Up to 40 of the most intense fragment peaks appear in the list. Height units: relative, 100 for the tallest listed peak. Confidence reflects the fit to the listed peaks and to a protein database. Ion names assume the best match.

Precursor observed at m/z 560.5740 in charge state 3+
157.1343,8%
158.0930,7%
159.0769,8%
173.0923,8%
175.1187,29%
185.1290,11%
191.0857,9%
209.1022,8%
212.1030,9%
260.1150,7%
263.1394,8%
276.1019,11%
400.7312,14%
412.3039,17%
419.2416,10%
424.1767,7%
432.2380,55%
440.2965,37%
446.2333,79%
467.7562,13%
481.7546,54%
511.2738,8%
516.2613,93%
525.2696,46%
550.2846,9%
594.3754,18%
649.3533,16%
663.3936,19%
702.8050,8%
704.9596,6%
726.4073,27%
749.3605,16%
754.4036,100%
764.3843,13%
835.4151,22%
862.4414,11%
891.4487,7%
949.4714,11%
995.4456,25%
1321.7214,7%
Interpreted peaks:
y2	263.1394
y3	419.2416
y4	550.2846
y5	649.3533
y6	764.3843
y7	835.4151
y8	995.4456
b3	276.1019
b3-CH4SO	212.1030
Best candidate: GAM[+15.9949]ASGGHC[+57.0215]ADVMRPF - 0.90
PTMs: oxidation on M3 and carbamidomethylation on C9
Molecular formula: C68H106N22O22S3
Calculated monoisotopic mass: 1678.7014 Da
Error: -0.7 ppm
Matched intensity: 14%
Backbone bonds with an ion: 8 of 15
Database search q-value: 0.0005
Specificity: one end was not made by the enzyme
Residues whose order the peaks leave open: G1-M3, A4-H8, P15-F16

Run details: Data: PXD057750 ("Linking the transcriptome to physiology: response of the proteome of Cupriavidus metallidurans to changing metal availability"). Source species: Cupriavidus metallidurans CH34. Recorded for this sample: medium: Tris-buffered mineral salt medium with sodium gluconate. Enzyme: trypsin. Fragmentation was carried out by HCD, with Orbitrap Exploris 480 as the instrument.